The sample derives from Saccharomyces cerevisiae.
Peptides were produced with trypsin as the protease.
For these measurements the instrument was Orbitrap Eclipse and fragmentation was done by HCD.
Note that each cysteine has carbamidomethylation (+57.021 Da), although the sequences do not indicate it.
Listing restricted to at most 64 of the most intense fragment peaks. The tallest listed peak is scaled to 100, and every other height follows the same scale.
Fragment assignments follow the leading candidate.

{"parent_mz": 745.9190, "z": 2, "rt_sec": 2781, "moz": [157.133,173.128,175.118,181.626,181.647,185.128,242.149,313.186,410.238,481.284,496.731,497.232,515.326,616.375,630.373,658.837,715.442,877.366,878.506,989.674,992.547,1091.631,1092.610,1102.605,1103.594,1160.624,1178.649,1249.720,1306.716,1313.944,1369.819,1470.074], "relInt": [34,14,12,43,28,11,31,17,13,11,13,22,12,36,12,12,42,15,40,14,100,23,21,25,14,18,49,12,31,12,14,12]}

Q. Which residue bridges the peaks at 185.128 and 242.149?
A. Peak-to-peak difference 57.021; matches glycine (G), residue mass 57.021.

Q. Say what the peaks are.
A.
175.118 → y1 +R
515.326 → y5
616.375 → y6 +T
715.442 → y7 +V
878.506 → y8 +Y
992.547 → y9 +N
1178.649 → y11 +SV
1306.716 → y13 +GA
185.128 → b2 +AI
242.149 → b3 +G
313.186 → b4 +A
157.133 → a2

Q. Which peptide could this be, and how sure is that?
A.
  AIGASVNYVTGVIAR | almost certain, 99%